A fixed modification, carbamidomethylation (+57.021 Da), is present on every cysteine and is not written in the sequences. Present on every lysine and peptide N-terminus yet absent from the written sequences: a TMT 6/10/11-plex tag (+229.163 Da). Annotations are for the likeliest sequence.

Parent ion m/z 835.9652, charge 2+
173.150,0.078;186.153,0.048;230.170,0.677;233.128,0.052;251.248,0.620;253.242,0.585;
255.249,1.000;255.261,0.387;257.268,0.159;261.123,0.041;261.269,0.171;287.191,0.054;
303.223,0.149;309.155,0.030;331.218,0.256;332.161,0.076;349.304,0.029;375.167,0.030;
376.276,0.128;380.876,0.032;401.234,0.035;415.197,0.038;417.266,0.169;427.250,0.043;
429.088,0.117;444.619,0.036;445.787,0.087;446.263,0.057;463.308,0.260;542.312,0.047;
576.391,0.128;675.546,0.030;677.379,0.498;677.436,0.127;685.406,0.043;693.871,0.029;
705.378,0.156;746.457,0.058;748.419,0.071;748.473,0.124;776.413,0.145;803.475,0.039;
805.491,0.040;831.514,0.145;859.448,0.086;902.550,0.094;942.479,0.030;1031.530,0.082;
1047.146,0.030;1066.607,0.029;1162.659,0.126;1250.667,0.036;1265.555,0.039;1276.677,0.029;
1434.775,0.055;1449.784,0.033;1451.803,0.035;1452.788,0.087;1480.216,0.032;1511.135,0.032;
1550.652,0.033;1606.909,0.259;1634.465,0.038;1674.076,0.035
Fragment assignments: 376.276 y1 +K, 463.308 y2 +S, 576.391 y3 +I, 677.436 y4 +T, 748.473 y5 +A, 331.218 b1 +T, 542.312 b3 +NP, 705.378 b4 +Y, 776.413 b5 +A, 831.514 y6-CH4SO, 902.550 y7-CH4SO, 1162.659 y9-CH4SO, 427.250 b2-H2O, 859.448 b6-CH4SO, 1031.530 b8-CH4SO, 303.223 a1, 417.266 a2, 677.379 a4, 748.419 a5, 332.161 int PYA, 375.167 int NPY, 230.170 whole tag
Top hit: TNPYAM(+15.99)ATISK
Confidence: high, 99%
Lower-ranked matches: none
PTMs: oxidation on M6
Intensity explained: 43%
Bond coverage: 9 of 10
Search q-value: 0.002
Precursor neutral mass: 1669.916 Da
Stretches of unproven order: N2-P3

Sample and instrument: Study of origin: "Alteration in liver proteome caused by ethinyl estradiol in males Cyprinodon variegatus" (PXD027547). The sample was prepared from Cyprinodon variegatus. Sample conditions: run type: fraction series; material: liver; sex: male; TMT mix: 5 ethinyl estradiol 100 ng/L pools and 5 solvent control (DMSO) pools; time: 7 days exposure. The digestion used trypsin. For these measurements the instrument was LTQ Orbitrap Elite.